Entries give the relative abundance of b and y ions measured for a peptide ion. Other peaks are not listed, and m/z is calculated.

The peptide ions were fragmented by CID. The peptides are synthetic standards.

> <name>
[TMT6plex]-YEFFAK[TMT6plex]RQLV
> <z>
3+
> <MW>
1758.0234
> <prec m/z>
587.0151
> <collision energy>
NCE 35
M/Z        Abund      Ion
================================
231.170    7          y2
393.234    19         b1
436.798    7          y5(2+)
472.316    19         y6(2+)
515.330    22         y4
522.276    100        b2
545.850    7          y7(2+)
619.385    100        y8(2+)
622.858    74         b6(2+)
669.345    74         b3
683.906    59         y9(2+)
700.908    41         b7(2+)
764.937    7          b8(2+)
816.413    41         b4
887.450    11         b5
943.625    7          y6

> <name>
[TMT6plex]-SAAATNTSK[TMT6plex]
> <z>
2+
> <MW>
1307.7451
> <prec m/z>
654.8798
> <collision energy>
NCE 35
M/Z        Abund      Ion
================================
317.202    40         b1
339.703    6          y4(2+)
376.276    51         y1
388.239    34         b2
425.745    14         y6(2+)
459.276    69         b3
461.264    3          y7(2+)
463.308    29         y2
496.782    11         y8(2+)
530.314    74         b4
564.355    63         y3
631.361    100        b5
678.398    46         y4
745.404    14         b6
779.446    77         y5
846.452    23         b7
850.483    49         y6
921.520    57         y7
933.484    20         b8
992.557    26         y8

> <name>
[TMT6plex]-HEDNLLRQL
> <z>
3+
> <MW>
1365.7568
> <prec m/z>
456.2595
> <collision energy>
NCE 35
M/Z        Abund      Ion
================================
184.118    2          b1(2+)
248.639    6          b2(2+)
260.160    1          y2
265.176    2          y4(2+)
306.153    44         b3(2+)
321.719    4          y5(2+)
363.174    100        b4(2+)
367.229    14         b1
378.740    2          y6(2+)
416.262    36         y3
419.716    49         b5(2+)
436.253    6          y7(2+)
476.258    4          b6(2+)
496.272    5          b2
500.775    1          y8(2+)
529.346    100        y4
554.309    11         b7(2+)
611.299    7          b3
618.338    31         b8(2+)
642.430    16         y5
725.342    16         b4
756.473    14         y6
838.426    3          b5
871.500    2          y7

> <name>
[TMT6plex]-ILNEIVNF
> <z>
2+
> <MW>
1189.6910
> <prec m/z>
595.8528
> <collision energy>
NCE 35
M/Z        Abund      Ion
================================
280.129    40         y2
343.254    1          b1
379.198    16         y3
456.338    99         b2
492.282    3          y4
570.381    2          b3
699.424    13         b4
735.367    1          y6
812.508    64         b5
911.576    100        b6
1025.619   7          b7

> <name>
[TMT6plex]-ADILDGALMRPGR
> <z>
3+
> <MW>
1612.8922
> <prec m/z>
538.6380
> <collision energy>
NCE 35
M/Z        Abund      Ion
================================
175.119    2          y1
301.207    1          b1
329.193    7          y3
365.213    2          y6(2+)
416.234    10         b2
429.242    100        y8(2+)
485.294    2          y4
486.756    2          y9(2+)
543.298    1          y10(2+)
599.840    8          y11(2+)
616.335    4          y5
642.402    7          b4
643.360    9          b10(2+)
657.353    3          y12(2+)
720.398    6          b12(2+)
729.419    16         y6
757.429    31         b5
814.451    4          b6
857.477    2          y8
885.488    4          b7

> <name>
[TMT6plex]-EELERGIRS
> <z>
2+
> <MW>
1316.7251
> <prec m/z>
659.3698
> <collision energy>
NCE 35
M/Z        Abund      Ion
================================
359.213    7          b1
375.235    1          y3
415.746    1          y7(2+)
432.257    5          y4
443.745    2          b5(2+)
472.256    2          b6(2+)
480.267    9          y8(2+)
488.255    11         b2
528.798    3          b7(2+)
588.358    13         y5
601.339    6          b3
606.849    100        b8(2+)
717.400    1          y6
730.382    20         b4
830.484    6          y7
886.483    4          b5
943.505    1          b6
959.527    4          y8
1056.589   3          b7

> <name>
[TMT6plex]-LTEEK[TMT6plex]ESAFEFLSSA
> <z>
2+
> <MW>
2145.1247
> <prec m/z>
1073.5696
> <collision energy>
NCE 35
M/Z        Abund      Ion
================================
444.302    1          b2
573.345    3          b3
638.363    4          b7(2+)
673.882    11         b8(2+)
702.387    7          b4
747.416    17         b9(2+)
800.383    1          y7
811.938    49         b10(2+)
871.420    16         y8
885.472    100        b11(2+)
942.014    84         b12(2+)
958.452    3          y9
985.530    46         b13(2+)
1029.046   19         b14(2+)
1188.688   5          b6
1275.720   4          b7
1346.757   6          b8
1444.752   6          y11
1493.825   7          b9
1573.795   3          y12
1622.868   7          b10
1769.936   2          b11

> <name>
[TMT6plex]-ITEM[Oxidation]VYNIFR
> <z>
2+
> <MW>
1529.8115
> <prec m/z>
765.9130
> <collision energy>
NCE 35
M/Z        Abund      Ion
================================
322.187    7          y2
343.254    75         b1
435.271    7          y3
444.302    25         b2
544.266    2          y8(2+)
549.314    18         y4
573.345    100        b3
594.790    2          y9(2+)
712.378    84         y5
720.380    38         b4
811.446    21         y6
819.448    43         b5
958.482    34         y7
982.512    25         b6
1087.524   16         y8
1096.555   34         b7
1188.572   82         y9
1209.639   32         b8
1356.707   25         b9

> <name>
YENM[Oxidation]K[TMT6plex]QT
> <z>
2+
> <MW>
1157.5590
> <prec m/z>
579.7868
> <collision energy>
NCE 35
M/Z        Abund      Ion
================================
248.124    3          y2
293.113    4          b2
407.156    1          b3
433.734    15         y5(2+)
456.228    10         b5(2+)
498.255    4          y6(2+)
520.258    100        b6(2+)
554.192    5          b4
605.382    4          y3
752.417    2          y4
866.460    5          y5
911.449    6          b5
1039.508   4          b6

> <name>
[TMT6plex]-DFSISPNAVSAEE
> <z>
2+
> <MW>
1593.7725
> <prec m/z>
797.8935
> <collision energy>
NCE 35
M/Z        Abund      Ion
================================
277.103    3          y2
345.197    16         b1
435.172    22         y4
492.266    3          b2
534.241    7          y5
579.298    5          b3
692.382    90         b4
719.321    2          y7
779.414    43         b5
816.373    19         y8
903.405    100        y9
990.509    5          b7
1016.490   3          y10
1061.547   17         b8
1103.521   5          y11
1160.615   62         b9
1247.647   10         b10
1250.590   5          y12
1318.684   16         b11

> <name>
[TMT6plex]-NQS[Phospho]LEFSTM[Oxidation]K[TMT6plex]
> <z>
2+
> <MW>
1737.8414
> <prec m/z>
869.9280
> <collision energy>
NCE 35
M/Z        Abund      Ion
================================
344.213    23         b1
376.276    54         y1
472.272    54         b2
494.255    4          y6(2+)
523.311    23         y2
624.359    26         y3
634.296    2          y8(2+)
639.270    2          b3
698.325    27         y9(2+)
711.391    68         y4
752.354    7          b4
858.459    66         y5
881.397    43         b5
987.502    53         y6
1028.465   54         b6
1100.586   100        y7
1115.497   2          b7
1216.545   5          b8
1267.584   13         y8
1363.580   7          b9
1395.643   10         y9

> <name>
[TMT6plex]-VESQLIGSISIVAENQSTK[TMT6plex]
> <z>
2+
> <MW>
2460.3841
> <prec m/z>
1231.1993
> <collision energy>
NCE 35
M/Z        Abund      Ion
================================
376.276    22         y1
458.281    16         b2
477.323    4          y2
545.313    9          b3
564.355    13         y3
653.364    3          y10(2+)
673.372    67         b4
692.414    15         y4
709.906    4          y11(2+)
753.422    1          y12(2+)
786.456    85         b5
806.457    30         y5
895.017    3          y15(2+)
899.540    100        b6
935.500    30         y6
956.561    43         b7
1002.562   4          y17(2+)
1006.537   61         y7
1043.593   48         b8
1067.084   12         y18(2+)
1105.605   66         y8
1156.677   46         b9
1218.689   7          y9
1243.710   15         b10
1305.721   98         y10
1356.794   9          b11
1418.805   16         y11
1455.862   28         b12
1505.837   19         y12
1526.899   10         b13
1562.859   87         y13
1655.942   7          b14
1675.943   27         y14
1769.985   4          b15
1789.027   10         y15
1898.043   3          b16
1917.085   1          y16

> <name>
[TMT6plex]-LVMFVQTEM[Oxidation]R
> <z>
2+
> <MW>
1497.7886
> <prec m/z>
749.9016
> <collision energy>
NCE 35
M/Z        Abund      Ion
================================
343.254    50         b1
442.323    50         b2
720.432    50         b4
1156.549   50         y9
1177.649   100        b8

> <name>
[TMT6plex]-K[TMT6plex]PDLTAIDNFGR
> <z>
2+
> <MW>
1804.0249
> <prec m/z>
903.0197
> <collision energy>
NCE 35
M/Z        Abund      Ion
================================
379.209    1          y3
493.252    69         y4
542.842    7          b6(2+)
587.428    81         b1
599.384    3          b7(2+)
608.279    7          y5
656.897    16         b8(2+)
684.481    1          b2
713.919    17         b9(2+)
721.363    3          y6
787.453    7          b10(2+)
792.400    6          y7
799.508    84         b3
815.964    13         b11(2+)
893.448    28         y8
912.592    2          b4
1006.532   90         y9
1013.640   3          b5
1084.677   7          b6
1121.559   2          y10
1197.761   9          b7
1218.611   100        y11
1312.788   65         b8
1426.831   2          b9
1573.899   2          b10
1630.921   8          b11